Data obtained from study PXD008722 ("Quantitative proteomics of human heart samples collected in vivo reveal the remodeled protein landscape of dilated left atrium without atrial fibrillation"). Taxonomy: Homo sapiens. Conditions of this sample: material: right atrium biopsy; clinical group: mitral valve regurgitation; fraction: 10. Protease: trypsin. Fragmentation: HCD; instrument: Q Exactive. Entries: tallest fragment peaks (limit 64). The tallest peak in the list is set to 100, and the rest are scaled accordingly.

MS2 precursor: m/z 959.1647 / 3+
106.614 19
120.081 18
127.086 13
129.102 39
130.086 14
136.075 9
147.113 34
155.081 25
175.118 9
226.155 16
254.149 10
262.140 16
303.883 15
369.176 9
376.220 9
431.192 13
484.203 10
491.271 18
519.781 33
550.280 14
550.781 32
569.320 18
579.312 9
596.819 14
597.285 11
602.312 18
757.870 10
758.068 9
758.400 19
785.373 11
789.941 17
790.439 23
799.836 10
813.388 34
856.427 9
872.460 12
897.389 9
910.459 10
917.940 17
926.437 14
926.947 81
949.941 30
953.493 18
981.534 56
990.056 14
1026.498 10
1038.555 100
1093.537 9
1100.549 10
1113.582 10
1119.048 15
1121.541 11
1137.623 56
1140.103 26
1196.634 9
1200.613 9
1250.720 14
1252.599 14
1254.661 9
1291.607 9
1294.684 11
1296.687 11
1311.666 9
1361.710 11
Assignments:
- 127.086: a2
- 129.102: y1-H2O
- 130.086: y1-NH3
- 147.113: y1
- 155.081: b2
- 226.155: a3
- 254.149: b3
- 369.176: b4
- 376.220: y4
- 484.203: b5
- 491.271: y10++
- 519.781: y11++
- 569.320: y12++
- 597.285: b6
- 602.312: y6
- 813.388: b16++
- 897.389: b9
- 910.459: b18-H2O++
- 953.493: prec-NH3+++
- 981.534: y10
- 990.056: y20++
- 1038.555: y11
- 1137.623: y12
- 1140.103: y23++
- 1196.634: y24++
- 1250.720: y13
- 1252.599: b12
- 1311.666: y26++
Proposed sequence: GPVDDINADKNISSAQIVGPGPKPEASAK
Reliability: almost certain, 99%
Modifications: none | Mass error: -0.0 ppm | Share of listed intensity explained: 54% | Bond coverage: 14 of 28 | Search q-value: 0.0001 | Protein match: Isoform 2 of IST1 homolog (IST1, P53990-2) | Location: 252-280 | Protein's organism: Homo sapiens | Observed mass: 2874.472 Da | Stretches of unproven order: G1-P2, N7-D9, K10-I12, S13-Q16, P20-K23, P24-E25, A26-A28